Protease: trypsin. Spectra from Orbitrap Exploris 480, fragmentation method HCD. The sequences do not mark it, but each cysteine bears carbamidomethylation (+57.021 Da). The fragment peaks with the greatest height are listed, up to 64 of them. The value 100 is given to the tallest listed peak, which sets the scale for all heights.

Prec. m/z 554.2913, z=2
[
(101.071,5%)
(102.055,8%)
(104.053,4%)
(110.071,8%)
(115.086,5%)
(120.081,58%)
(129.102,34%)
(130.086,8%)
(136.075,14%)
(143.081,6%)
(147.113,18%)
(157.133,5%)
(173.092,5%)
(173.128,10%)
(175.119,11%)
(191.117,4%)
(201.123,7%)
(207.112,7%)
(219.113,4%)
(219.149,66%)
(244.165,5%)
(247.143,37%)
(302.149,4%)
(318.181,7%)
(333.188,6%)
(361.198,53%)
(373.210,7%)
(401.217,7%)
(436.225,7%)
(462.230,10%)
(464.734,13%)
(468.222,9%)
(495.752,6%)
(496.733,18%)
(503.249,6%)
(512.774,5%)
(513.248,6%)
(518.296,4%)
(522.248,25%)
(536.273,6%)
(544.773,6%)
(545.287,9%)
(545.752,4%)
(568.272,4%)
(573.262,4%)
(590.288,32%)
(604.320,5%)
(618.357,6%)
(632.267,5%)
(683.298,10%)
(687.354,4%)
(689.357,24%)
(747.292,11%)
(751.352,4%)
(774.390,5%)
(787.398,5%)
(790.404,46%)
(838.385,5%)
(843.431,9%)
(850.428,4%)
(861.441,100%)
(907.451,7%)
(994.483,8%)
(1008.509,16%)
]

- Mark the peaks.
  m/z 175.119: y1+
m/z 333.188: y3+
m/z 462.230: y4+
m/z 590.288: y5+
m/z 689.357: y6+
m/z 790.404: y7+
m/z 861.441: y8+
m/z 1008.509: y9+
m/z 247.143: b2+
m/z 318.181: b3+
m/z 518.296: b5+
m/z 573.262: y5-NH3+
m/z 843.431: y8-H2O+
m/z 495.752: y9-H2O++
m/z 401.217: b4-H2O+
m/z 219.149: a2+
m/z 545.287: precursor-H2O++
m/z 173.092: int AT
m/z 173.128: int TV-CO
m/z 191.117: int FA-CO
m/z 201.123: int TV
m/z 219.113: int FA
m/z 101.071: imm Q
m/z 102.055: imm E
m/z 120.081: imm F

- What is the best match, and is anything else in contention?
  VFATVQEASR
Assignment confidence: firm

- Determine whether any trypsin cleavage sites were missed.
  Count: 0.